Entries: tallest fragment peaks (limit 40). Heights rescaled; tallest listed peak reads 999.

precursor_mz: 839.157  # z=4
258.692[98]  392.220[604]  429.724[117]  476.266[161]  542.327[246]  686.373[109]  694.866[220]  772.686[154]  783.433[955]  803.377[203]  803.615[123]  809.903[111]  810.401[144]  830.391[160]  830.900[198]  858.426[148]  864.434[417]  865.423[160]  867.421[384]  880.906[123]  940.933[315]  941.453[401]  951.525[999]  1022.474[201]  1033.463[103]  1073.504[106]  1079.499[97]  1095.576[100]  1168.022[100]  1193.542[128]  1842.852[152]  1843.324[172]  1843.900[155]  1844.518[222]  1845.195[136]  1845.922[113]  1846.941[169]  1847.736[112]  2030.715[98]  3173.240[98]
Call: SRPEAVSHPLNTVTEDM[Oxidation]YTNGSPAPGSPAQVK (90%)
Chemical formula: C142H225N41O51S | Explained intensity: 61% | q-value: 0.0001
Identified fragments: [(392.220, "y8^2+"), (476.266, "y10^2+"), (542.327, "y5"), (686.373, "y7"), (694.866, "b13^2+"), (772.686, "b21^3+"), (783.433, "y8"), (809.903, "b15^2+"), (810.401, "b15^2+ 13C"), (858.426, "b16-18^2+"), (864.434, "b8"), (867.421, "b16^2+"), (940.933, "b17^2+"), (951.525, "y10"), (1022.474, "b18^2+"), (1095.576, "y12"), (1193.542, "b22-17^2+")]

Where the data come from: Sample from Homo sapiens. The proteins had been digested by trypsin. Measured on Q Exactive HF-X (HCD).